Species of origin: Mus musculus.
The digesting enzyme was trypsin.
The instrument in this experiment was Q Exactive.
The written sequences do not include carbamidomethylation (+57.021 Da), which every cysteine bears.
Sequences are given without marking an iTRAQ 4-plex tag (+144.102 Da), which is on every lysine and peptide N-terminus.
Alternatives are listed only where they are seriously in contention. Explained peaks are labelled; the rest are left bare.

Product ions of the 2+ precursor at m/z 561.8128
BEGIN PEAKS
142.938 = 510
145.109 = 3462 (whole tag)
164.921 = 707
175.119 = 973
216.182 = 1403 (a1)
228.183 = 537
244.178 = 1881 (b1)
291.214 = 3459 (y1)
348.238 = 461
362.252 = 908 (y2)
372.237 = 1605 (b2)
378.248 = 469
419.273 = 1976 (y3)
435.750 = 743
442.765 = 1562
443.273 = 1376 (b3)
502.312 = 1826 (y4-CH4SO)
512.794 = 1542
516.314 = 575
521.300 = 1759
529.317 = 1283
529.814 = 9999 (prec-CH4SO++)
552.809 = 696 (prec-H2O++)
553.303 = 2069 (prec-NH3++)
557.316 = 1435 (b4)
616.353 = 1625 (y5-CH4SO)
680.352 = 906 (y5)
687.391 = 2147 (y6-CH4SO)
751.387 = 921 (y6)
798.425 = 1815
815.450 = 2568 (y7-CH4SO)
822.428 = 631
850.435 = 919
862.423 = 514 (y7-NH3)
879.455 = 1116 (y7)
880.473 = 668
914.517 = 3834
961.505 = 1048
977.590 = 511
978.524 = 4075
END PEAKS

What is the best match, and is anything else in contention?
* VQANM(+15.99)GAK (prob. 99%)

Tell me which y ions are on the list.
y1, y2, y3, y5, y6 and y7.

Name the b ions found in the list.
b1, b2, b3 and b4.

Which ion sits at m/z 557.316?
Ion b4 is the peak at m/z 557.316: the first 4 residues (VQAN), charge 1+.

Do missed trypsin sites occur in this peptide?
There are none.